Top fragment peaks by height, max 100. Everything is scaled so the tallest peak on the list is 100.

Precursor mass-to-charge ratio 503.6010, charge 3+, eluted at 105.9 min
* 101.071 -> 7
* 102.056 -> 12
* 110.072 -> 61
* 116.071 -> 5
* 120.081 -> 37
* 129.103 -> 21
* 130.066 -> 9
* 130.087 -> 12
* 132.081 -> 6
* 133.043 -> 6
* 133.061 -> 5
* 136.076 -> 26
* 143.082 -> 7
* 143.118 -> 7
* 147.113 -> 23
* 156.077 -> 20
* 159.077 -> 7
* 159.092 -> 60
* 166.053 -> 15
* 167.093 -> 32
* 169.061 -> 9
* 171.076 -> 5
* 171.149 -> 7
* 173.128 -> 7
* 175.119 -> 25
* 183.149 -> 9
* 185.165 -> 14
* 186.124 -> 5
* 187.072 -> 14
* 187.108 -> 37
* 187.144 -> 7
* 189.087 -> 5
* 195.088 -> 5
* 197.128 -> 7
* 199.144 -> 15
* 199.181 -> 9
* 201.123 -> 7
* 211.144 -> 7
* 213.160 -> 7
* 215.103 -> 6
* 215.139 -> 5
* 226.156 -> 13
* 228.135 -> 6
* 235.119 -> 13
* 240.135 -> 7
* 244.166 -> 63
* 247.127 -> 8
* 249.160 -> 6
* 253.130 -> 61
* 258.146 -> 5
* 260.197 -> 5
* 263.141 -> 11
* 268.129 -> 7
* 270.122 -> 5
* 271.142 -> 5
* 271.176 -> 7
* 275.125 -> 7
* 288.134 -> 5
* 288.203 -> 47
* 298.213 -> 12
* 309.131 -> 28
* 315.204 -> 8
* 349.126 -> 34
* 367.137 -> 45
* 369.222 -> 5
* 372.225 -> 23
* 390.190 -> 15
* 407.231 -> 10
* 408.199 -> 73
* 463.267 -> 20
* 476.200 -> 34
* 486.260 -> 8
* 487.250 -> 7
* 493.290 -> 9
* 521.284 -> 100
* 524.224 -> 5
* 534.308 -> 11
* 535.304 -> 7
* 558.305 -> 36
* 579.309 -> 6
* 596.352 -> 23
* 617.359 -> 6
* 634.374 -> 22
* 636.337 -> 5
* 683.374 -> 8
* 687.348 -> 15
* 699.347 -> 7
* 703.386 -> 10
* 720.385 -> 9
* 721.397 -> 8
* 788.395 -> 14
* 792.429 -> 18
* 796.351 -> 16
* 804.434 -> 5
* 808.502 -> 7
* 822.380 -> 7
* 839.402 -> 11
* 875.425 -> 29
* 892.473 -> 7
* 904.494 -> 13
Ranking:
1. H[Carbamidomethyl]NVLISTEWGAPK: 60%
2. [Carbamidomethyl]-HNVLISTEWGAPK: 30%
The doubt is over which residue is modified.
From protein: Methanethiol oxidase (SELENBP1, A0A8V1ABZ5)
Peak annotations for the leading candidate:
| m/z | ion |
|---|---|
| 102.056 | E immonium |
| 110.072 | H immonium |
| 129.103 | y1-18 |
| 130.087 | y1-17 |
| 147.113 | y1 |
| 159.092 | W immonium |
| 167.093 | a1 |
| 226.156 | y2-18 |
| 244.166 | y2 |
| 271.142 | y5-17(2+) |
| 309.131 | b2 |
| 315.204 | y3 |
| 372.225 | y4 |
| 390.190 | b3-18 |
| 408.199 | b3 |
| 493.290 | a4 |
| 521.284 | b4 |
| 558.305 | y5 |
| 634.374 | b5 |
| 687.348 | y6 |
| 703.386 | b6-18 |
| 721.397 | b6 |
| 788.395 | y7 |
| 804.434 | b7-18 |
| 875.425 | y8 |

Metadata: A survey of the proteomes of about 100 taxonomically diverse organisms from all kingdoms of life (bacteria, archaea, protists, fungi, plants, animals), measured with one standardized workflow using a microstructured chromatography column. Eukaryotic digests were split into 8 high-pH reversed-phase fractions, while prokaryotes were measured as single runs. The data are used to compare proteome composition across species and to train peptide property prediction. The sample: organism: Gallus gallus; fraction: high-pH fraction 7. The proteins were cleaved with trypsin. Measured on Q Exactive (HCD).